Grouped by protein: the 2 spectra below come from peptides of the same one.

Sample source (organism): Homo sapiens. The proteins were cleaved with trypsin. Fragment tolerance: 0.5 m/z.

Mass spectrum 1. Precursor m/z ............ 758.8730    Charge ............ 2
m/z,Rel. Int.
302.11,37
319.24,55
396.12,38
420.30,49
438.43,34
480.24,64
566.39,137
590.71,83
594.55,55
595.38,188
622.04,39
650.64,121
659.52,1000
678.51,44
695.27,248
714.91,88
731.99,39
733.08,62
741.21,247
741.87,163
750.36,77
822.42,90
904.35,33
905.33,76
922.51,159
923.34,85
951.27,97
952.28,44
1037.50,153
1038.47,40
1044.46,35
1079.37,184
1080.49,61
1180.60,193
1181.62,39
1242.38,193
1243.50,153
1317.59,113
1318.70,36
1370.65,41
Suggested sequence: AQHE(+14.02)DQVEQYKK
Match confidence: probable, 90%
Fragment assignments: 319.24: b3-H2O; 420.30: y3-H2O; 438.43: y3; 480.24: b4; 566.39: y4; 590.71: y9^2; 595.38: b5; 659.52: y10^2; 678.51: y5-NH3; 695.27: y5; 822.42: b7; 904.35: y7-H2O; 905.33: y7-NH3; 922.51: y7; 923.34: y7 M+1; 951.27: b8; 952.28: b8 M+1; 1037.50: y8; 1038.47: y8 M+1; 1079.37: b9; 1080.49: b9 M+1; 1180.60: y9; 1181.62: y9 M+1; 1242.38: b10; 1243.50: b10 M+1; 1317.59: y10; 1318.70: y10 M+1; 1370.65: b11

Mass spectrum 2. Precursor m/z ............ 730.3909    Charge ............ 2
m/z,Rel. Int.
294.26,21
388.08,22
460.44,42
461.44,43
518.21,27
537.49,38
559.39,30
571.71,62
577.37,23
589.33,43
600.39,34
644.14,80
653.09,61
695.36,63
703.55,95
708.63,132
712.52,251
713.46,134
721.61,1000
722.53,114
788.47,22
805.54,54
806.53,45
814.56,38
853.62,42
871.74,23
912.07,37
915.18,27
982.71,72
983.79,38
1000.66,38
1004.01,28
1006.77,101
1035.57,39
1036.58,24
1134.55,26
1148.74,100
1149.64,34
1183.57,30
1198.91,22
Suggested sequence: (+42.01)-LRITESEEVVSR
Match confidence: probable, 85%
Not ruled out: anything else - unlikely, 15%
Fragment assignments: 294.26: b2-H2O; 460.44: y4; 589.33: y5; 653.09: y11^2; 721.61: precursor-H2O^2; 788.47: y7-NH3; 805.54: y7; 853.62: b7-H2O; 982.71: b8-H2O; 983.79: b8-H2O M+1; 1000.66: b8; 1035.57: y9; 1036.58: y9 M+1; 1148.74: y10; 1149.64: y10 M+1

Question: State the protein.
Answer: Prelamin-A/C (LMNA, P02545).

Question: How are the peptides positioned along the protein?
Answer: LRITESEEVVSR (61-72), AQHEDQVEQYKK (250-261).

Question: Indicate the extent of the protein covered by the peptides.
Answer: covered=24; length=664 residues; coverage=4%